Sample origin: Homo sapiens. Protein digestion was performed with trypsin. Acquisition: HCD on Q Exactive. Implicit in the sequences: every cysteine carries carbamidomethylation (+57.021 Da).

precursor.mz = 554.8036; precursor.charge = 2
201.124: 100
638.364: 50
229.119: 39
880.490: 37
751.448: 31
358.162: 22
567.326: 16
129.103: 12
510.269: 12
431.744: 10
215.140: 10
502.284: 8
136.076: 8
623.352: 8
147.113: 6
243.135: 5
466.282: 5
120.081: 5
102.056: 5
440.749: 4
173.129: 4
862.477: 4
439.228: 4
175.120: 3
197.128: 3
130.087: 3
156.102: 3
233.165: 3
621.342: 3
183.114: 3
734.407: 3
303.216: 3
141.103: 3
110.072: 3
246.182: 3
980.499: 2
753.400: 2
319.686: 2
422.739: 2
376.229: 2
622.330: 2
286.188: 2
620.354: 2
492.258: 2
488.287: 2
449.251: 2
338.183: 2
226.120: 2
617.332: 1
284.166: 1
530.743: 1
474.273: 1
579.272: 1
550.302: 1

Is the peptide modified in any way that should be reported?
The answer is no.

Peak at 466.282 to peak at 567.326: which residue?
Peak-to-peak difference 101.044; matches threonine (T), residue mass 101.048.

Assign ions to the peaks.
y1 147.113
y2 303.216
y3 466.282
y4 567.326
y4(2+) 284.166
y5 638.364
y5(2+) 319.686
y6 751.448
y6(2+) 376.229
y7 880.490
y7(2+) 440.749
b2 229.119
b3 358.162
y1-18 129.103
y1-17 130.087
y2-17 286.188
y3-17 449.251
y4-17 550.302
y5-18 620.354
y5-17 621.342
y7-18 862.477
y7-18(2+) 431.744
y8-18(2+) 488.287
a2 201.124
internal-IE-28 215.140
internal-IE 243.135
internal-ATYR 492.258
immonium E 102.056
immonium Y 136.076

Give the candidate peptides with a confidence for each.
DIEIATYRK
Assignment confidence: 99%

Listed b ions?
b2 and b3.

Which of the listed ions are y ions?
y1, y2, y3, y4, y5, y6 and y7.

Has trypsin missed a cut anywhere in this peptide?
n = 1; after R8.